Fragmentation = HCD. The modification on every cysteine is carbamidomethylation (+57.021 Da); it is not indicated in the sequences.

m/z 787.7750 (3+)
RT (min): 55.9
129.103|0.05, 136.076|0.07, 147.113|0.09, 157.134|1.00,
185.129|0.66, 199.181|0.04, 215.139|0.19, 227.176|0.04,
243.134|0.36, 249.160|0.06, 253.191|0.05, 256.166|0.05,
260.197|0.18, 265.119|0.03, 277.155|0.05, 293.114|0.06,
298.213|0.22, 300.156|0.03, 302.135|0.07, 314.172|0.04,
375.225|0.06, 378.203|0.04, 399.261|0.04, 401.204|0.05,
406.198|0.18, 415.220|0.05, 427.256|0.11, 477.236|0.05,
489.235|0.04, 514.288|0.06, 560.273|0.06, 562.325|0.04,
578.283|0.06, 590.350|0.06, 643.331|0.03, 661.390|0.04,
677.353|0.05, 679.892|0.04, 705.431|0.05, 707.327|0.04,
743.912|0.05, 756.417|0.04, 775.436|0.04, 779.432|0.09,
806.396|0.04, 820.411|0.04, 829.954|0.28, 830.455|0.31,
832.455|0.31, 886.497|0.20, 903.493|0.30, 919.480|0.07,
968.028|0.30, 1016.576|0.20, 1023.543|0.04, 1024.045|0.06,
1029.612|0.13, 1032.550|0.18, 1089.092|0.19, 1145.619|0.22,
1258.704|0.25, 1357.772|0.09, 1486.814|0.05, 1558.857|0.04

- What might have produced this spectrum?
  AILEYLTAEVLELAGNASKDLK (0.99)

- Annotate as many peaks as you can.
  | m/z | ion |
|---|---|
| 147.113 | y(1) |
| 260.197 | y(2) |
| 375.225 | y(3) |
| 590.350 | y(5) |
| 661.390 | y(6) |
| 775.436 | y(7) |
| 832.455 | y(8) |
| 903.493 | y(9) |
| 1016.576 | y(10) |
| 1145.619 | y(11) |
| 1258.704 | y(12) |
| 1357.772 | y(13) |
| 1486.814 | y(14) |
| 743.912 | y(14)++ |
| 779.432 | y(15)++ |
| 829.954 | y(16)++ |
| 886.497 | y(17)++ |
| 968.028 | y(18)++ |
| 1032.550 | y(19)++ |
| 1089.092 | y(20)++ |
| 185.129 | b(2) |
| 298.213 | b(3) |
| 427.256 | b(4) |
| 129.103 | y(1)-H2O |
| 1023.543 | y(19)-H2O++ |
| 1024.045 | y(19)-NH3++ |
| 157.134 | a(2) |
| 399.261 | a(4) |
| 199.181 | int. IL-CO |
| 215.139 | int. LT |
| 227.176 | int. IL |
| 243.134 | int. LE |
| 249.160 | int. YL-CO |
| 265.119 | int. EY-CO |
| 277.155 | int. YL |
| 293.114 | int. EY |
| 300.156 | int. AEV |
| 302.135 | int. TAE |
| 314.172 | int. ELA |
| 378.203 | int. YLT |
| 401.204 | int. TAEV |
| 406.198 | int. LEY |
| 415.220 | int. LTAE |
| 136.076 | Imm-Y |
| 830.455 | y(16)++ isotope |

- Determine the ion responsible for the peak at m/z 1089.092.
  The peak at m/z 1089.092 belongs to y(20)++, i.e. the last 20 residues (LEYLTAEVLELAGNASKDLK), charge 2+.

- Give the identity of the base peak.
  Ion: a(2). m/z: 157.134. Corresponds to the first 2 residues (AI), charge 1+, minus CO.

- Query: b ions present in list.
  b2, b3 and b4.